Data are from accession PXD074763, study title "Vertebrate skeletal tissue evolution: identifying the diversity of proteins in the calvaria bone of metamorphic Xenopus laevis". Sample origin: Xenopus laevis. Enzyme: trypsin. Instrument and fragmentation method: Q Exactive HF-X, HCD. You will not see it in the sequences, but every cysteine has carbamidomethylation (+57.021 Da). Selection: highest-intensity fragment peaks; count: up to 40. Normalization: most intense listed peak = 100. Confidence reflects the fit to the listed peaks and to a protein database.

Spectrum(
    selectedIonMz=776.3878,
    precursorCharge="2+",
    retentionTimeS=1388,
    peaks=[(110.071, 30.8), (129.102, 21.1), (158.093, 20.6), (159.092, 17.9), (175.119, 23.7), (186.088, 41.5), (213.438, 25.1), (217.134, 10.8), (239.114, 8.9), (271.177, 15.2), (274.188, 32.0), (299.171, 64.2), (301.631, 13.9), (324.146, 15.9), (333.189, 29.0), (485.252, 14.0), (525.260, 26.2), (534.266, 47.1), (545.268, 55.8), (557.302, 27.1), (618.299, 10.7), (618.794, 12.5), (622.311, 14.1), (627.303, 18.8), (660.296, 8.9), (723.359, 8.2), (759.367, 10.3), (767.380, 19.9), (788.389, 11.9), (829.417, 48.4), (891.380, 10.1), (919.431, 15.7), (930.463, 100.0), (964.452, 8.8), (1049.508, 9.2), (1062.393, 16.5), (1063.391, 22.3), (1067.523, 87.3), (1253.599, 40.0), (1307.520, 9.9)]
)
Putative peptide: NALWHTGNTPGEVR
Probability: 99%
Could also be: n/a
Chemical formula: C67H102N22O21
Monoisotopic mass: 1550.7590 Da
Bonds covered: 8 of 13
Marked peaks: 175.12: y1, 274.19: y2, 557.30: y5, 829.42: y8, 930.46: y9, 1067.52: y10, 534.27: y10^2, 1253.60: y11, 627.30: y11^2, 186.09: b2, 299.17: b3, 485.25: b4, 622.31: b5, 723.36: b6, 1049.51: y10-H2O, 525.26: y10-H2O^2, 618.30: y11-H2O^2, 618.79: y11-NH3^2, 158.09: a2, 271.18: a3, 767.38: prec-H2O^2, 239.11: internal HT, 324.15: internal WH, 110.07: imm(H), 159.09: imm(W)